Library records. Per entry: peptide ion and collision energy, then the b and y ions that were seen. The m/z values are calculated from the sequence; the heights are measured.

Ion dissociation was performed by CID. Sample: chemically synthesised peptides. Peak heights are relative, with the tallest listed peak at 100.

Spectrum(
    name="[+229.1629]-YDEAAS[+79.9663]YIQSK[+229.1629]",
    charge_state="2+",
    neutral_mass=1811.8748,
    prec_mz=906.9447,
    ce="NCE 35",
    Mz=[1437.6136, 1420.6559, 1350.5817, 1305.6289, 1222.5231, 1176.5863, 1109.4390, 1105.5492, 1034.5121, 946.3757, 867.5137, 779.3773, 710.8315, 708.3402, 704.4504, 637.3031, 591.3663, 508.2605, 463.3078, 393.2336, 376.2757],
    rel_int=[7, 5, 6, 3, 7, 5, 2, 2, 7, 2, 100, 28, 2, 10, 14, 17, 17, 40, 12, 5, 27],
    label=["b10", "y10", "b9", "y9", "b8", "y8", "b7", "y7", "y6", "b6", "y5", "b5", "y10 2+", "b4", "y4", "b3", "y3", "b2", "y2", "b1", "y1"]
)

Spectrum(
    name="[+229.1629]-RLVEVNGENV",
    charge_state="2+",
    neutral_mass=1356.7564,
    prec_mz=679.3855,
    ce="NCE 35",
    Mz=[1126.6418, 997.5992, 940.5778, 826.5348, 727.4664, 631.3046, 620.8460, 598.4238, 563.8245, 532.2361, 499.3554, 470.7925, 413.7710, 386.2713, 232.1292],
    rel_int=[8, 2, 5, 6, 9, 2, 100, 7, 23, 1, 7, 5, 2, 2, 2],
    label=["b8", "b7", "b6", "b5", "b4", "y6", "b9 2+", "b3", "b8 2+", "y5", "b2", "b6 2+", "b5 2+", "b1", "y2"]
)

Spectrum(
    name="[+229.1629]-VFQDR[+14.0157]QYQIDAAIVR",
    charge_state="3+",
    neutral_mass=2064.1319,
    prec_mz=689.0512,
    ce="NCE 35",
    Mz=[1176.6372, 1048.5786, 946.0174, 896.4832, 889.5093, 885.5153, 868.9576, 839.9412, 804.4226, 795.4233, 768.9041, 757.4567, 731.3940, 719.3926, 711.3906, 673.8806, 654.8485, 644.3726, 604.3656, 590.8193, 588.8222, 529.3456, 509.2876, 476.3070, 458.3085, 445.2583, 387.2714, 329.2386, 274.1874],
    rel_int=[4, 7, 8, 23, 2, 6, 27, 50, 16, 5, 100, 10, 2, 29, 4, 34, 11, 16, 8, 2, 3, 52, 3, 6, 3, 7, 1, 5, 1],
    label=["y10", "y9", "b14 2+", "b13 2+", "b5", "y8", "y14 2+", "b12 2+", "b11 2+", "y13 2+", "b10 2+", "y7", "y12 2+", "b4", "b9 2+", "y11 2+", "b8 2+", "y6", "b3", "b7 2+", "y10 2+", "y5", "b6 2+", "b2", "y4", "b5 2+", "y3", "b1", "y2"]
)

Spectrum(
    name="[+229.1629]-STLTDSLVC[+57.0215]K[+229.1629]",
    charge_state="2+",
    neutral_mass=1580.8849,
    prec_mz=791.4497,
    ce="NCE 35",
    Mz=[1265.6973, 1206.6238, 1164.6495, 1051.5656, 1046.5931, 950.5178, 947.5247, 835.4909, 834.4406, 748.4589, 747.4086, 635.3748, 633.3523, 632.3817, 536.3064, 531.3340, 418.2499, 376.2757, 317.2022],
    rel_int=[11, 6, 10, 25, 25, 17, 19, 100, 17, 33, 98, 25, 2, 10, 39, 13, 11, 12, 7],
    label=["y9", "b9", "y8", "y7", "b8", "y6", "b7", "y5", "b6", "y4", "b5", "y3", "y9 2+", "b4", "y2", "b3", "b2", "y1", "b1"]
)

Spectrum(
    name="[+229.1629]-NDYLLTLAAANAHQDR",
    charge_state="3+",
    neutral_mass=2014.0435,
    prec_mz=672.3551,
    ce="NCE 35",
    Mz=[1460.7947, 1275.7146, 1204.6775, 1167.5865, 1133.6404, 1066.5388, 1062.6033, 953.4548, 949.5192, 920.9732, 882.4177, 863.4597, 848.4716, 836.4261, 811.3806, 799.4304, 778.9126, 740.3434, 735.3875, 697.3810, 640.8389, 626.3005, 622.3034, 584.2969, 555.2634, 533.7731, 477.2310, 459.2401, 441.7125, 418.2045, 406.1939, 370.6754, 344.2131, 313.6539, 290.1459, 278.1353],
    rel_int=[5, 5, 9, 9, 14, 14, 9, 77, 48, 32, 100, 30, 59, 7, 93, 45, 14, 86, 84, 5, 59, 50, 41, 18, 77, 23, 27, 18, 5, 34, 14, 9, 9, 5, 7, 7],
    label=["b12", "b10", "b9", "y11", "b8", "y10", "b7", "y9", "b6", "b15 2+", "y8", "b14 2+", "b5", "y15 2+", "y7", "b13 2+", "y14 2+", "y6", "b4", "y13 2+", "y12 2+", "y5", "b3", "y11 2+", "y4", "y10 2+", "y9 2+", "b2", "y8 2+", "y3", "y7 2+", "y6 2+", "b1", "y5 2+", "y2", "y4 2+"]
)

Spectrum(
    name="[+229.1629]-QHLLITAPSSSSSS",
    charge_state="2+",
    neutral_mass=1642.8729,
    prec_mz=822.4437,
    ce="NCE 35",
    Mz=[1286.6587, 1190.7095, 1103.6775, 1036.5157, 1006.6247, 935.5876, 923.4316, 834.5399, 810.3476, 769.9224, 721.4558, 709.2999, 682.8904, 643.8329, 639.3744, 638.2628, 608.3718, 595.8584, 552.3423, 541.2100, 503.8160, 495.2877, 454.1780, 358.2288],
    rel_int=[1, 2, 2, 4, 46, 15, 7, 33, 12, 3, 44, 51, 2, 2, 76, 100, 15, 7, 3, 2, 3, 22, 3, 4],
    label=["y13", "b9", "b8", "y11", "b7", "b6", "y10", "b5", "y9", "b13 2+", "b4", "y8", "b11 2+", "y13 2+", "b10 2+", "y7", "b3", "b9 2+", "b8 2+", "y6", "b7 2+", "b2", "y5", "b1"]
)

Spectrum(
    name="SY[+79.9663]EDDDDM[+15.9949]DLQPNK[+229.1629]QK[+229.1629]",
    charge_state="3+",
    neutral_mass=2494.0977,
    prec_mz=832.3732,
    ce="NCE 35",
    Mz=[1423.4243, 1295.3657, 1204.5400, 1200.7465, 1182.2816, 1083.0253, 1072.6879, 1067.2548, 1060.4219, 1018.5040, 996.3926, 975.6351, 960.9905, 920.2193, 903.4771, 861.5922, 845.9636, 805.1924, 788.4501, 714.9324, 690.1655, 657.4189, 600.8769, 575.1385, 536.8476, 504.3343, 488.3212, 460.1116, 431.2997, 376.2757, 331.0690],
    rel_int=[12, 3, 2, 2, 3, 7, 3, 3, 7, 10, 2, 2, 6, 8, 15, 2, 7, 58, 23, 11, 6, 12, 20, 4, 100, 3, 3, 4, 3, 10, 4],
    label=["b11", "b10", "y15 2+", "y6", "b9", "y14 2+", "y5", "b8", "b15 2+", "y13 2+", "b14 2+", "y4", "y12 2+", "b7", "y11 2+", "y3", "y10 2+", "b6", "y9 2+", "y8 2+", "b5", "y7 2+", "y6 2+", "b4", "y5 2+", "y2", "y4 2+", "b3", "y3 2+", "y1", "b2"]
)

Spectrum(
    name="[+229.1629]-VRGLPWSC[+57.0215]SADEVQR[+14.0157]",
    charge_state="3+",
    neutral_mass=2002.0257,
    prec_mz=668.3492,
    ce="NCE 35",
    Mz=[1348.5950, 1251.5422, 1065.4629, 1025.6094, 978.4309, 938.5773, 907.9565, 843.9272, 837.9045, 818.4003, 794.3930, 752.4980, 731.3682, 729.8717, 672.3582, 660.3311, 655.4453, 636.8397, 626.2748, 593.3237, 545.3042, 542.3612, 533.2351, 513.3083, 489.7191, 485.3397, 469.7923, 416.2616, 376.7527, 329.2386, 328.2263, 317.1932, 271.6842, 243.1735, 189.1346],
    rel_int=[2, 2, 15, 3, 11, 8, 26, 19, 2, 23, 54, 1, 34, 100, 2, 12, 10, 16, 1, 14, 39, 2, 1, 13, 2, 2, 13, 14, 7, 2, 3, 3, 2, 2, 1],
    label=["y11", "y10", "y9", "b7", "y8", "b6", "b14 2+", "b13 2+", "y14 2+", "y7", "b12 2+", "b5", "y6", "b11 2+", "b10 2+", "y5", "b4", "b9 2+", "y10 2+", "b8 2+", "y4", "b3", "y9 2+", "b7 2+", "y8 2+", "b2", "b6 2+", "y3", "b5 2+", "b1", "b4 2+", "y2", "b3 2+", "b2 2+", "y1"]
)

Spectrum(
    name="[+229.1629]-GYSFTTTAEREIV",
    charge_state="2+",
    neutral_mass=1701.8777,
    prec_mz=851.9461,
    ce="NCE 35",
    Mz=[1416.7006, 1253.6372, 1187.5781, 1166.6052, 1058.5356, 1019.5367, 987.4985, 918.4891, 886.4508, 817.4414, 793.4066, 785.4031, 736.8646, 716.3937, 684.3555, 672.3433, 645.3566, 627.3223, 537.2870, 516.3140, 510.2720, 450.2550, 287.1917],
    rel_int=[7, 24, 39, 14, 19, 19, 20, 15, 17, 14, 88, 21, 100, 9, 22, 55, 9, 2, 16, 29, 1, 16, 10],
    label=["y12", "y11", "b9", "y10", "b8", "y9", "b7", "y8", "b6", "y7", "b12 2+", "b5", "b11 2+", "y6", "b4", "b10 2+", "y5", "y11 2+", "b3", "y4", "y9 2+", "b2", "b1"]
)

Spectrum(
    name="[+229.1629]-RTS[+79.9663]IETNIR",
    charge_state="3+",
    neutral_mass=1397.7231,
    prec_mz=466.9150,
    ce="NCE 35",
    Mz=[1013.4663, 745.4203, 654.3174, 632.3362, 612.8130, 556.2709, 507.2368, 503.2936, 499.2495, 487.3190, 448.7256, 402.2459, 386.2713, 384.2043, 373.2138, 327.6623, 288.2030, 252.1505, 244.1631, 201.6266, 193.6393, 175.1190],
    rel_int=[2, 66, 11, 73, 42, 29, 50, 100, 6, 3, 84, 19, 14, 2, 23, 21, 15, 1, 7, 4, 11, 26],
    label=["y8", "y6", "b3", "y5", "b8 2+", "b7 2+", "y8 2+", "y4", "b6 2+", "b2", "b5 2+", "y3", "b1", "b4 2+", "y6 2+", "b3 2+", "y2", "y4 2+", "b2 2+", "y3 2+", "b1 2+", "y1"]
)

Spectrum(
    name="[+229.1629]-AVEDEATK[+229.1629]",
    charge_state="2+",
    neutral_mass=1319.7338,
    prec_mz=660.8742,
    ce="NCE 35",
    Mz=[1020.5411, 945.4727, 921.4727, 844.4250, 792.4301, 773.3879, 677.4031, 644.3453, 548.3605, 529.3184, 510.7742, 477.3234, 461.2400, 400.2757, 376.2757, 301.2073],
    rel_int=[22, 8, 30, 15, 26, 30, 64, 100, 43, 25, 2, 18, 4, 18, 22, 26],
    label=["y7", "b7", "y6", "b6", "y5", "b5", "y4", "b4", "y3", "b3", "y7 2+", "y2", "y6 2+", "b2", "y1", "b1"]
)

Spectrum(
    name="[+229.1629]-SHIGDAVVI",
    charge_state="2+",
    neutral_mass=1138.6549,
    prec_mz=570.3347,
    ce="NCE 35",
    Mz=[909.4991, 810.4307, 739.3936, 504.7874, 455.2532, 454.2611, 405.7190, 370.2004, 231.1703],
    rel_int=[11, 3, 2, 99, 100, 6, 39, 6, 3],
    label=["b7", "b6", "b5", "b8 2+", "b7 2+", "b2", "b6 2+", "b5 2+", "y2"]
)

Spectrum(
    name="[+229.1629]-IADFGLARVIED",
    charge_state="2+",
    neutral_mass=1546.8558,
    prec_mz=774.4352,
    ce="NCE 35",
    Mz=[1285.7830, 1205.6161, 1172.6989, 1134.5790, 1019.5520, 917.5294, 872.4836, 846.4922, 815.4622, 733.4082, 707.9164, 702.3781, 676.3867, 643.3951, 631.3409, 586.8531, 537.3189, 529.3184, 414.2914, 343.2543],
    rel_int=[1, 25, 1, 10, 100, 6, 8, 12, 2, 11, 63, 4, 5, 16, 2, 8, 17, 79, 7, 11],
    label=["b10", "y11", "b9", "y10", "y9", "b7", "y8", "b6", "y7", "b5", "b11 2+", "y6", "b4", "b10 2+", "y5", "b9 2+", "b8 2+", "b3", "b2", "b1"]
)